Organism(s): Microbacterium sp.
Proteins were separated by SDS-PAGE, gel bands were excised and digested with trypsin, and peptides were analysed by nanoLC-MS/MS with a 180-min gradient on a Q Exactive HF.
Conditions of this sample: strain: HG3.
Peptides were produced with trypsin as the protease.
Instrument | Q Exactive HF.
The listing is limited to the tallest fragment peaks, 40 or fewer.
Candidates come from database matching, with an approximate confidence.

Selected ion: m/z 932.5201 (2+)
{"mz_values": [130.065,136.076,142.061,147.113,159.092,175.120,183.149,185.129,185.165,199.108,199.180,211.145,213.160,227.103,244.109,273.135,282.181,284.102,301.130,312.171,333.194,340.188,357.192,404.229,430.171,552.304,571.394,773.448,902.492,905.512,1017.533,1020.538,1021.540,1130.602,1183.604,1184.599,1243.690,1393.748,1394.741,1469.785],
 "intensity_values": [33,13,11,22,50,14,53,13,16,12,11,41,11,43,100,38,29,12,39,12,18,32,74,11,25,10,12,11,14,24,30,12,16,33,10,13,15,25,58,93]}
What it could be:
1. IAPLPEIIDESDLAVLR | 90%
Modifications: none; Elemental formula: C84H142N20O27; Calculated monoisotopic mass: 1863.0353 Da; Error: -5.2 ppm; Share of listed intensity explained: 27%; Backbone bonds with an ion: 10 of 16; Order not fixed by the main ion series: I1-A2, P5-E6, S11-D12, L13-L16
Peaks accounted for: 175.120 y1, 185.129 b2, 282.181 b3, 340.188 internal LPE, 571.394 y5, 773.448 y7, 902.492 y8, 1017.533 y9, 1130.602 y10, 1243.690 y11, 1469.785 y13